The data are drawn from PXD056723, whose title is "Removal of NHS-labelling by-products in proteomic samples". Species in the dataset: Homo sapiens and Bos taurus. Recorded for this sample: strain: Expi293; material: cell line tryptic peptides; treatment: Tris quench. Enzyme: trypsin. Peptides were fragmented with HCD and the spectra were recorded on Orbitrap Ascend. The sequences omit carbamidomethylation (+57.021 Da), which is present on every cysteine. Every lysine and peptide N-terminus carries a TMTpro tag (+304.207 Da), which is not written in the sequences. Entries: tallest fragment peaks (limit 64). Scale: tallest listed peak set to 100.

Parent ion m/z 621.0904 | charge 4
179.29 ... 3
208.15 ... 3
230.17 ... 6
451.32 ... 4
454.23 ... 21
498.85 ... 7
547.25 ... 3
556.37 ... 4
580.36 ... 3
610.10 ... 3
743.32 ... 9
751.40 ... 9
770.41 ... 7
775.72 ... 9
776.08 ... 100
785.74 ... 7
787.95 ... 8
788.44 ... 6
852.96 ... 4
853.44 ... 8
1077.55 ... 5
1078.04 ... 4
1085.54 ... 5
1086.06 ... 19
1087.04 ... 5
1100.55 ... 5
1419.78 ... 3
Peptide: MRAEDGENYDIKK
Reliability: probable, 90%
Not ruled out: none close
Modifications: only the fixed ones
Molecular formula: C89[13C]21H180N22[15N]6O33S
Intensity explained: 20%
Backbone bonds with an ion: 4 of 12
Protein match: Tubulin-specific chaperone A (TBCA, O75347)
Organism: Homo sapiens
Measured neutral mass: 2480.332 Da
Annotated peaks:
y1: 451.32
b5++: 454.23
y3++: 498.85
y4++: 556.37
b10++: 743.32
y8++: 787.95